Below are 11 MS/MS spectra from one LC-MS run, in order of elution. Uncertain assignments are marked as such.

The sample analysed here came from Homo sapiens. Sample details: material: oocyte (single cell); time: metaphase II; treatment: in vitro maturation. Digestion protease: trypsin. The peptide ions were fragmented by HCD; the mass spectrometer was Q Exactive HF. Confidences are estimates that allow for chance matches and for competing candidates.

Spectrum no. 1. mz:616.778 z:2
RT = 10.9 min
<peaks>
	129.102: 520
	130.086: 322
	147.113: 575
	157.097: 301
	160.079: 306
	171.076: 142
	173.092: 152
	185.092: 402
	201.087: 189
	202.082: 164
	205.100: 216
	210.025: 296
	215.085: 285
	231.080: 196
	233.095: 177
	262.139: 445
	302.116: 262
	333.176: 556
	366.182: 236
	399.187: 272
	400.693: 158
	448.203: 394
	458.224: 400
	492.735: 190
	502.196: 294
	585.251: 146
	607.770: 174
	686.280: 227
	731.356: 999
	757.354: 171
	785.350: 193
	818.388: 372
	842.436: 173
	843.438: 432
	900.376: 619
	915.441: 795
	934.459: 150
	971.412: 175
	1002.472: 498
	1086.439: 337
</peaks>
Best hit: M(ox)T(-h2o)SPSPSVDADK
ID confidence: very likely
Chemical formula: C50H81N13O21S; Bond coverage: 9 of 11; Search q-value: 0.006
Explained peaks:
<peaks>
	129.102: 520 = y1-H2O
	130.086: 322 = y1-NH3
	147.113: 575 = y1
	157.097: 301 = SP-CO internal
	160.079: 306 = none
	171.076: 142 = T(-h2o)S internal
	173.092: 152 = none
	185.092: 402 = SP internal
	201.087: 189 = none
	202.082: 164 = none
	205.100: 216 = none
	210.025: 296 = none
	215.085: 285 = none
	231.080: 196 = b2
	233.095: 177 = none
	262.139: 445 = y2
	302.116: 262 = none
	333.176: 556 = y3
	366.182: 236 = y7^2
	399.187: 272 = PSVD internal
	400.693: 158 = y8-H2O^2
	448.203: 394 = y4
	458.224: 400 = y9^2
	492.735: 190 = y10-H2O^2
	502.196: 294 = b5
	585.251: 146 = PSVDAD internal
	607.770: 174 = precursor-H2O^2
	686.280: 227 = b7
	731.356: 999 = y7
	757.354: 171 = a8
	785.350: 193 = b8
	818.388: 372 = y8
	842.436: 173 = none
	843.438: 432 = none
	900.376: 619 = b9
	915.441: 795 = y9
	934.459: 150 = none
	971.412: 175 = b10
	1002.472: 498 = y10
	1086.439: 337 = b11
</peaks>

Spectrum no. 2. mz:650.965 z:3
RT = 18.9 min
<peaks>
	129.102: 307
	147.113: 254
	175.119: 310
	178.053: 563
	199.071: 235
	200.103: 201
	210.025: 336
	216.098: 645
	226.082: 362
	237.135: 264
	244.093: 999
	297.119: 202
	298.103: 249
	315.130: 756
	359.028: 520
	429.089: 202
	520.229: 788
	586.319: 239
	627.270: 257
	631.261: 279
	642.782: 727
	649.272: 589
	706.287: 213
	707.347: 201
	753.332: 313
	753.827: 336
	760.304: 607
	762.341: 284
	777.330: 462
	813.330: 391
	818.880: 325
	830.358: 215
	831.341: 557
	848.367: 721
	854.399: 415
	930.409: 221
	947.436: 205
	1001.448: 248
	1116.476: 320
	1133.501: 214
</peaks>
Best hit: unidentified

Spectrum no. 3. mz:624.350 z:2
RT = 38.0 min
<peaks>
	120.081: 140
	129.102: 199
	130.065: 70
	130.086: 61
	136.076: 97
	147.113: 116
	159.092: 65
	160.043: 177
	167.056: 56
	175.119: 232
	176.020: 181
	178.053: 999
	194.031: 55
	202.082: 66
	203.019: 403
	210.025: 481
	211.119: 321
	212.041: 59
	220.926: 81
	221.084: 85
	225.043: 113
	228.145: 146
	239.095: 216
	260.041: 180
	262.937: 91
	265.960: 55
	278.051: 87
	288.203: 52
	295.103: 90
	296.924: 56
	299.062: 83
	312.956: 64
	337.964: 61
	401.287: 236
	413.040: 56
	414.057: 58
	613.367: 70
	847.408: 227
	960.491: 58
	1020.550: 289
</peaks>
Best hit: ARPYFPDLLR
ID confidence: near certain
Chemical formula: C59H90N16O14; Bond coverage: 5 of 9; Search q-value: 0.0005
Explained peaks:
<peaks>
	120.081: 140 = imm F
	129.102: 199 = none
	130.065: 70 = none
	130.086: 61 = none
	136.076: 97 = imm Y
	147.113: 116 = none
	159.092: 65 = none
	160.043: 177 = none
	167.056: 56 = none
	175.119: 232 = y1
	176.020: 181 = none
	178.053: 999 = none
	194.031: 55 = none
	202.082: 66 = none
	203.019: 403 = none
	210.025: 481 = none
	211.119: 321 = b2-NH3
	212.041: 59 = none
	220.926: 81 = none
	221.084: 85 = none
	225.043: 113 = none
	228.145: 146 = b2
	239.095: 216 = none
	260.041: 180 = none
	262.937: 91 = none
	265.960: 55 = none
	278.051: 87 = none
	288.203: 52 = y2
	295.103: 90 = none
	296.924: 56 = none
	299.062: 83 = none
	312.956: 64 = none
	337.964: 61 = none
	401.287: 236 = y3
	413.040: 56 = none
	414.057: 58 = none
	613.367: 70 = y5
	847.408: 227 = b7
	960.491: 58 = b8
	1020.550: 289 = y8
</peaks>

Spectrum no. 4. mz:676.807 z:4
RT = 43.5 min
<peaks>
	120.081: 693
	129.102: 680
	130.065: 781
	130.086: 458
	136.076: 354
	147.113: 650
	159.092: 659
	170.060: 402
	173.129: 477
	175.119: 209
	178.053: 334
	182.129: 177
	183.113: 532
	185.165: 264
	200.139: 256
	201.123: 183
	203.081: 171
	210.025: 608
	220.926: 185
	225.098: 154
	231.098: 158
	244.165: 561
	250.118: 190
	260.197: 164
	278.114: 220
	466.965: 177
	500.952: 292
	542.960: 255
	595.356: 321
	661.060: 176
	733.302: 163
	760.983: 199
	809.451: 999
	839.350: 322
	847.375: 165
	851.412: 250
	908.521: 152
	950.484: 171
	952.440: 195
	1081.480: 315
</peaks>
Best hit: LVRPEVDVM(ox)C(cam)TAFHDNEETFLK and a calcium ion in place of two protons (+37.947 Da), position not fixed by the fragments
ID confidence: toss-up
Explained peaks:
<peaks>
	120.081: 693 = imm F
	129.102: 680 = y1-H2O
	130.065: 781 = none
	130.086: 458 = y1-NH3
	136.076: 354 = none
	147.113: 650 = y1
	159.092: 659 = none
	170.060: 402 = none
	173.129: 477 = none
	175.119: 209 = none
	178.053: 334 = none
	182.129: 177 = none
	183.113: 532 = none
	185.165: 264 = a2
	200.139: 256 = none
	201.123: 183 = none
	203.081: 171 = none
	210.025: 608 = none
	220.926: 185 = none
	225.098: 154 = none
	231.098: 158 = none
	244.165: 561 = none
	250.118: 190 = none
	260.197: 164 = y2
	278.114: 220 = none
	466.965: 177 = none
	500.952: 292 = none
	542.960: 255 = none
	595.356: 321 = b5
	661.060: 176 = none
	733.302: 163 = none
	760.983: 199 = none
	809.451: 999 = b7
	839.350: 322 = none
	847.375: 165 = none
	851.412: 250 = none
	908.521: 152 = b8
	950.484: 171 = none
	952.440: 195 = none
	1081.480: 315 = none
</peaks>

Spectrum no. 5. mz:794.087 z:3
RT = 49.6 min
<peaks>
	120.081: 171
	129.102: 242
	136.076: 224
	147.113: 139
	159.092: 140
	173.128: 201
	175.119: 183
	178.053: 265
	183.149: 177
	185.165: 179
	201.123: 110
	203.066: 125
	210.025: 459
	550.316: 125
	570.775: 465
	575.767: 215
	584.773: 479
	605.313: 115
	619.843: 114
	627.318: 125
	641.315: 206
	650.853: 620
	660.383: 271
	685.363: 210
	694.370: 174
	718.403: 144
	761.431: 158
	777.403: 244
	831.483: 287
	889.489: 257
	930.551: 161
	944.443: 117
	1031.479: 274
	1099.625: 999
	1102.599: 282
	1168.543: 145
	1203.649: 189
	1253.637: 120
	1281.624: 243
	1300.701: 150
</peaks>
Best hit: VAEDRFPESHLPIQTPGAFLR
ID confidence: very likely
Chemical formula: C108H166N30O31; Bond coverage: 9 of 20; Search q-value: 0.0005
Explained peaks:
<peaks>
	120.081: 171 = imm F
	129.102: 242 = none
	136.076: 224 = none
	147.113: 139 = none
	159.092: 140 = none
	173.128: 201 = none
	175.119: 183 = y1
	178.053: 265 = none
	183.149: 177 = none
	185.165: 179 = none
	201.123: 110 = none
	203.066: 125 = none
	210.025: 459 = none
	550.316: 125 = y10^2
	570.775: 465 = none
	575.767: 215 = b10-H2O^2
	584.773: 479 = b10^2
	605.313: 115 = none
	619.843: 114 = none
	627.318: 125 = none
	641.315: 206 = b11^2
	650.853: 620 = none
	660.383: 271 = y6
	685.363: 210 = none
	694.370: 174 = y18^3
	718.403: 144 = none
	761.431: 158 = y7
	777.403: 244 = none
	831.483: 287 = none
	889.489: 257 = y8
	930.551: 161 = none
	944.443: 117 = b8
	1031.479: 274 = b9
	1099.625: 999 = y10
	1102.599: 282 = none
	1168.543: 145 = b10
	1203.649: 189 = none
	1253.637: 120 = none
	1281.624: 243 = b11
	1300.701: 150 = none
</peaks>

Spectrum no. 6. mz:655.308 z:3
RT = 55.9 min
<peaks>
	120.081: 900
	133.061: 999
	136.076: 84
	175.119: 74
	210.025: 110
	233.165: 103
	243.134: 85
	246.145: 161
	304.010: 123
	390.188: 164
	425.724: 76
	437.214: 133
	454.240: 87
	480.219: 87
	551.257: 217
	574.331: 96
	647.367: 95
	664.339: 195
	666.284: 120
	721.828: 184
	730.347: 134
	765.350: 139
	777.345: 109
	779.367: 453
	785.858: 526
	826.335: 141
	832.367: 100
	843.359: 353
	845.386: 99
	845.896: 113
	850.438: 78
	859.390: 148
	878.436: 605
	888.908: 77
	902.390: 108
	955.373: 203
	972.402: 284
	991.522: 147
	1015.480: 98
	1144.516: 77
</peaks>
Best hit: HLQIEIEGLIDQM(ox)IDK + an iron(III) ion in place of three protons (+52.911 Da) (site open)
ID confidence: long shot
Explained peaks:
<peaks>
	120.081: 900 = none
	133.061: 999 = none
	136.076: 84 = none
	175.119: 74 = none
	210.025: 110 = none
	233.165: 103 = none
	243.134: 85 = none
	246.145: 161 = none
	304.010: 123 = none
	390.188: 164 = none
	425.724: 76 = none
	437.214: 133 = none
	454.240: 87 = none
	480.219: 87 = none
	551.257: 217 = none
	574.331: 96 = none
	647.367: 95 = none
	664.339: 195 = none
	666.284: 120 = none
	721.828: 184 = b12^2
	730.347: 134 = none
	765.350: 139 = y6
	777.345: 109 = none
	779.367: 453 = none
	785.858: 526 = none
	826.335: 141 = none
	832.367: 100 = none
	843.359: 353 = b14-NH3^2
	845.386: 99 = none
	845.896: 113 = none
	850.438: 78 = none
	859.390: 148 = none
	878.436: 605 = y7
	888.908: 77 = none
	902.390: 108 = none
	955.373: 203 = b8-H2O
	972.402: 284 = none
	991.522: 147 = y8
	1015.480: 98 = none
	1144.516: 77 = none
</peaks>

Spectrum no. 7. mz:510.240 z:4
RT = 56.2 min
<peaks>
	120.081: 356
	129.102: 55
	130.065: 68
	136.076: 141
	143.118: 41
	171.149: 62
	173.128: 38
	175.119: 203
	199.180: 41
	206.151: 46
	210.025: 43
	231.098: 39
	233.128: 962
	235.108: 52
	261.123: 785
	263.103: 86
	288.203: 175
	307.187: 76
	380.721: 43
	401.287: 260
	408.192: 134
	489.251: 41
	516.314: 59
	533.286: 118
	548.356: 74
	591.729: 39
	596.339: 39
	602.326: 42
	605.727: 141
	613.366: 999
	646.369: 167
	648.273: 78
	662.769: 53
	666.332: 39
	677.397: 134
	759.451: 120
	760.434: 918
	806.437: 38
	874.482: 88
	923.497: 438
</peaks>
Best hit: GGHFAAFEEPELLAQDIR plus a calcium ion in place of two protons (+37.947 Da), site not determined
ID confidence: long shot
Explained peaks:
<peaks>
	120.081: 356 = imm F
	129.102: 55 = none
	130.065: 68 = none
	136.076: 141 = none
	143.118: 41 = none
	171.149: 62 = none
	173.128: 38 = none
	175.119: 203 = y1
	199.180: 41 = none
	206.151: 46 = none
	210.025: 43 = none
	231.098: 39 = none
	233.128: 962 = none
	235.108: 52 = none
	261.123: 785 = none
	263.103: 86 = none
	288.203: 175 = y2
	307.187: 76 = none
	380.721: 43 = none
	401.287: 260 = none
	408.192: 134 = none
	489.251: 41 = none
	516.314: 59 = none
	533.286: 118 = none
	548.356: 74 = none
	591.729: 39 = none
	596.339: 39 = none
	602.326: 42 = y5
	605.727: 141 = b11^2
	613.366: 999 = none
	646.369: 167 = none
	648.273: 78 = none
	662.769: 53 = none
	666.332: 39 = none
	677.397: 134 = none
	759.451: 120 = none
	760.434: 918 = none
	806.437: 38 = none
	874.482: 88 = none
	923.497: 438 = none
</peaks>

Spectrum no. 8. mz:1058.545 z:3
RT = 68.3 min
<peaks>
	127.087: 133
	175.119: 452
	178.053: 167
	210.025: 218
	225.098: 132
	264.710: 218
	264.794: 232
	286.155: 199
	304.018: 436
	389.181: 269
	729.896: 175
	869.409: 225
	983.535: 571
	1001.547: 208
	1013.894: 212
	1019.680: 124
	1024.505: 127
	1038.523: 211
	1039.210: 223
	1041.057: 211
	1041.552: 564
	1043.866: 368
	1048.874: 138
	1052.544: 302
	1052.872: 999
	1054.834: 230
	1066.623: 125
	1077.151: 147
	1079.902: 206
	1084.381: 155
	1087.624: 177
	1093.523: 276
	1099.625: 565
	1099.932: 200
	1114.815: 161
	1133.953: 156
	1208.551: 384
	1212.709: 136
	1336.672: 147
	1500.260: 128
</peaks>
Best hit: VWSLTGQVAEDRFPESHLPIQTPGAFLR with a sodium ion in place of a proton (+21.982 Da) (unlocalised)
ID confidence: toss-up
Explained peaks:
<peaks>
	127.087: 133 = none
	175.119: 452 = y1
	178.053: 167 = none
	210.025: 218 = none
	225.098: 132 = SH internal
	264.710: 218 = none
	264.794: 232 = none
	286.155: 199 = b2
	304.018: 436 = none
	389.181: 269 = none
	729.896: 175 = none
	869.409: 225 = b15^2
	983.535: 571 = y17^2
	1001.547: 208 = none
	1013.894: 212 = none
	1019.680: 124 = none
	1024.505: 127 = none
	1038.523: 211 = none
	1039.210: 223 = none
	1041.057: 211 = y18^2
	1041.552: 564 = none
	1043.866: 368 = none
	1048.874: 138 = none
	1052.544: 302 = precursor-H2O^3
	1052.872: 999 = precursor-NH3^3
	1054.834: 230 = none
	1066.623: 125 = none
	1077.151: 147 = none
	1079.902: 206 = none
	1084.381: 155 = none
	1087.624: 177 = none
	1093.523: 276 = b10
	1099.625: 565 = y10
	1099.932: 200 = none
	1114.815: 161 = none
	1133.953: 156 = none
	1208.551: 384 = b11
	1212.709: 136 = y11
	1336.672: 147 = none
	1500.260: 128 = b27^2
</peaks>

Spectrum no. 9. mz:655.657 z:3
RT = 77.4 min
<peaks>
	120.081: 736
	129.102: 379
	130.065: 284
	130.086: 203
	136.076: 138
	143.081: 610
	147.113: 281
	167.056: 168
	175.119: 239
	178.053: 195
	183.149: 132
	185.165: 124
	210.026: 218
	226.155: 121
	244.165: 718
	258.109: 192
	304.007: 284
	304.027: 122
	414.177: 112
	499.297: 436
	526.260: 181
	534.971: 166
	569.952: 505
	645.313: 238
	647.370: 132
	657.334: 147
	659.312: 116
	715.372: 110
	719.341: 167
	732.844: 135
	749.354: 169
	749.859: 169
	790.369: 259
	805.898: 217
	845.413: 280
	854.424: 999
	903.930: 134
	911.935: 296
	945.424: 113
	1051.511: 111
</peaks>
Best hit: AADPLNLSFLLDEHFPK plus a potassium ion in place of a proton (+37.956 Da), site not determined
ID confidence: toss-up
Explained peaks:
<peaks>
	120.081: 736 = imm F
	129.102: 379 = y1-H2O
	130.065: 284 = none
	130.086: 203 = y1-NH3
	136.076: 138 = none
	143.081: 610 = b2
	147.113: 281 = y1
	167.056: 168 = none
	175.119: 239 = none
	178.053: 195 = none
	183.149: 132 = none
	185.165: 124 = none
	210.026: 218 = none
	226.155: 121 = y2-H2O
	244.165: 718 = y2
	258.109: 192 = b3
	304.007: 284 = none
	304.027: 122 = none
	414.177: 112 = EHF internal
	499.297: 436 = none
	526.260: 181 = none
	534.971: 166 = none
	569.952: 505 = y14^3
	645.313: 238 = none
	647.370: 132 = none
	657.334: 147 = y5
	659.312: 116 = none
	715.372: 110 = none
	719.341: 167 = none
	732.844: 135 = none
	749.354: 169 = y12^2
	749.859: 169 = y12^2+i
	790.369: 259 = none
	805.898: 217 = y13^2
	845.413: 280 = y14-H2O^2
	854.424: 999 = y14^2
	903.930: 134 = none
	911.935: 296 = y15^2
	945.424: 113 = none
	1051.511: 111 = none
</peaks>

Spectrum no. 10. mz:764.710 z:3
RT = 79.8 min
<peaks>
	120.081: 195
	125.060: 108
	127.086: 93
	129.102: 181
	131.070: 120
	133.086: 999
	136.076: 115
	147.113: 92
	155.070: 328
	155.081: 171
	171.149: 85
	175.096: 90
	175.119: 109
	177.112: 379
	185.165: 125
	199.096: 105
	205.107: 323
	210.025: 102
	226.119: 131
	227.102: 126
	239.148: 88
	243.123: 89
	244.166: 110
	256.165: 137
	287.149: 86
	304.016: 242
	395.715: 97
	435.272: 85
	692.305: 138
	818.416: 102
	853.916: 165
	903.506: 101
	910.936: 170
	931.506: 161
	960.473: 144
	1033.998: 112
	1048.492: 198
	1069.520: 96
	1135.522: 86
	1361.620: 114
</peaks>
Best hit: none found

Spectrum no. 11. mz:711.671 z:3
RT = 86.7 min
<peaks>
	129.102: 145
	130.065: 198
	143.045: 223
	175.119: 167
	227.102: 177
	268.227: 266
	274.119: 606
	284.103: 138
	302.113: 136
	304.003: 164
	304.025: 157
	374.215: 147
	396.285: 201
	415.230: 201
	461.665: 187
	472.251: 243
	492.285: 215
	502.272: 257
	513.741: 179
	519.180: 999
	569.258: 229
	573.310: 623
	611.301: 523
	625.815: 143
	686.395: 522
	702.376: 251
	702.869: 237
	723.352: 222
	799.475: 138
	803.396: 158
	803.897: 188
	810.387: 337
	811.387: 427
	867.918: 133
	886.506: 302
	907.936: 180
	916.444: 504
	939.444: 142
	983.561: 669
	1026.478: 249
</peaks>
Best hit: DWPELQDDIPSILAQAQR with a calcium ion in place of two protons (+37.947 Da) (unlocalised)
ID confidence: very likely
Explained peaks:
<peaks>
	129.102: 145 = none
	130.065: 198 = none
	143.045: 223 = none
	175.119: 167 = y1
	227.102: 177 = PE internal
	268.227: 266 = none
	274.119: 606 = a2
	284.103: 138 = b2-H2O
	302.113: 136 = b2
	304.003: 164 = none
	304.025: 157 = none
	374.215: 147 = y3
	396.285: 201 = none
	415.230: 201 = none
	461.665: 187 = none
	472.251: 243 = none
	492.285: 215 = y9^2
	502.272: 257 = y4
	513.741: 179 = none
	519.180: 999 = none
	569.258: 229 = none
	573.310: 623 = y5
	611.301: 523 = y16^3
	625.815: 143 = none
	686.395: 522 = y6
	702.376: 251 = none
	702.869: 237 = none
	723.352: 222 = none
	799.475: 138 = y7
	803.396: 158 = y14^2
	803.897: 188 = y14^2+i
	810.387: 337 = none
	811.387: 427 = none
	867.918: 133 = y15^2
	886.506: 302 = y8
	907.936: 180 = y16-NH3^2
	916.444: 504 = y16^2
	939.444: 142 = none
	983.561: 669 = y9
	1026.478: 249 = none
</peaks>